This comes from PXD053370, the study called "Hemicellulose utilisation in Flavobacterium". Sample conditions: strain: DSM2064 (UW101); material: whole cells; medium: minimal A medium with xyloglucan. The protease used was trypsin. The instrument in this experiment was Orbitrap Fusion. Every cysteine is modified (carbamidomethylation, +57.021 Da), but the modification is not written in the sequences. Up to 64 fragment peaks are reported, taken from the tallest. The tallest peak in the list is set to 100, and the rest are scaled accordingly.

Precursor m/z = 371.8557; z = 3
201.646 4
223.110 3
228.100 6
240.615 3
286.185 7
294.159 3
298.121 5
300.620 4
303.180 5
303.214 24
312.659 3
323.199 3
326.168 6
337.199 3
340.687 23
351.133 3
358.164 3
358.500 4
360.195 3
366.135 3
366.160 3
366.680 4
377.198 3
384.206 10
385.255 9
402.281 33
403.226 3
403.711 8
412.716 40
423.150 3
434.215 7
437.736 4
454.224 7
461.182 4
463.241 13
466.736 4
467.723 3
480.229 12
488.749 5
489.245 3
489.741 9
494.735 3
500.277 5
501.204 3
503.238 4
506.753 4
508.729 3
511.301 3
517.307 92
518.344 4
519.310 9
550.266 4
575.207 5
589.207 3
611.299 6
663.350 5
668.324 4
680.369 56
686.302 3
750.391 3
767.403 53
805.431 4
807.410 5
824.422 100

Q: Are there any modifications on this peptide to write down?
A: No reportable modification.

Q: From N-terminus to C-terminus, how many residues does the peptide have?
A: Residue count: 10.

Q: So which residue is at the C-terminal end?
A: Arginine (R).

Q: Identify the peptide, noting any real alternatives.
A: TSTGSYDVKR, 0.99

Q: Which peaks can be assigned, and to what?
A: 201.65: y3++ | 286.19: y2-NH3 | 303.21: y2 | 340.69: y5++ | 384.21: y6++ | 385.26: y3-NH3 | 402.28: y3 | 403.71: y7-H2O++ | 412.72: y7++ | 423.15: GSYD internal | 463.24: y8++ | 500.28: y4-NH3 | 506.75: y9++ | 517.31: y4 | 663.35: y5-NH3 | 680.37: y5 | 767.40: y6 | 824.42: y7

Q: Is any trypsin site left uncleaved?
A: Missed cleavages: 1; C-terminal to K9.